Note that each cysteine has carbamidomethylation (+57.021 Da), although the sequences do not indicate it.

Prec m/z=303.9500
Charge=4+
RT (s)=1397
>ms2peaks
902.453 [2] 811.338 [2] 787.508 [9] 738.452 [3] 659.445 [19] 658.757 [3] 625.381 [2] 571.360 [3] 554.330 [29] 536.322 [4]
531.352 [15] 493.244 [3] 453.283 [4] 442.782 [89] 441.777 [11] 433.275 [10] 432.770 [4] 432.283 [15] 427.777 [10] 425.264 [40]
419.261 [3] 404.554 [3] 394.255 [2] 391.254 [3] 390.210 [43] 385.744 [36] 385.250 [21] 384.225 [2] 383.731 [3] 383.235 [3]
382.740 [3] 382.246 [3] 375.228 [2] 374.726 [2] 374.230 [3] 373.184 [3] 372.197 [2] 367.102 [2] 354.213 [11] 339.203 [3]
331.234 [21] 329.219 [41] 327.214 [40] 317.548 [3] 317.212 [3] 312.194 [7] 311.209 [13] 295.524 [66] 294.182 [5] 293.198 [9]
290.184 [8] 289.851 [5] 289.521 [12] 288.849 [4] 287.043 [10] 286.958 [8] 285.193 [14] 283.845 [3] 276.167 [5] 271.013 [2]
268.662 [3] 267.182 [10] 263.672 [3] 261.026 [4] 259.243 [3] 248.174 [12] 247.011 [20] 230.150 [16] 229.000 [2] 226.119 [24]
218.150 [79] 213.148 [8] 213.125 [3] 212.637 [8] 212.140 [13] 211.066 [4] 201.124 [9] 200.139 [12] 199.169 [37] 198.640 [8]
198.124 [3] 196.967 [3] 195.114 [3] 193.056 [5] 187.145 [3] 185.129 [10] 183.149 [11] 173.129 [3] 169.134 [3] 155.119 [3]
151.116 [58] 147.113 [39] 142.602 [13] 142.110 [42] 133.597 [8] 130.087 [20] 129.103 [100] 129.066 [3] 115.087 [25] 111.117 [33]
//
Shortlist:
1. KTVPQKVTIAK (fairly high, 90%)
Mods: none | Error: +8.8 ppm | Intensity explained: 55% | Bonds covered: 9 of 10 | Source protein: Density-regulated protein (DENR, O43583) | Taxon: Homo sapiens | Measured neutral mass: 1211.771 Da | Order not fixed by the main ion series: K1-T2
What each peak is: {"129.103": "y(1)-18", "442.782": "y(8)^2+", "218.150": "y(2)", "295.524": "y(8)^3+", "329.219": "b(3)", "147.113": "y(1)", "385.744": "y(7)-17^2+", "554.330": "b(5)", "226.119": "PQ internal", "385.250": "y(7)-18^2+", "331.234": "y(3)", "130.087": "y(1)-17", "659.445": "y(6)", "230.150": "b(2)", "432.283": "y(4)", "531.352": "y(5)", "311.209": "b(3)-18", "212.140": "b(2)-18", "200.139": "y(2)-18", "441.777": "b(8)^2+", "354.213": "PQK internal", "185.129": "IA internal", "201.124": "y(2)-17", "787.508": "y(7)", "312.194": "b(3)-17", "536.322": "b(5)-18", "453.283": "VPQK internal", "432.770": "b(8)-18^2+", "198.124": "PQ-28 internal", "391.254": "b(7)^2+", "382.740": "b(7)-17^2+", "382.246": "b(7)-18^2+", "213.125": "b(2)-17", "268.662": "b(5)-18^2+", "394.255": "y(7)^2+"}

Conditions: Sampled organism(s): Homo sapiens. Digested with trypsin. Frag. method: HCD.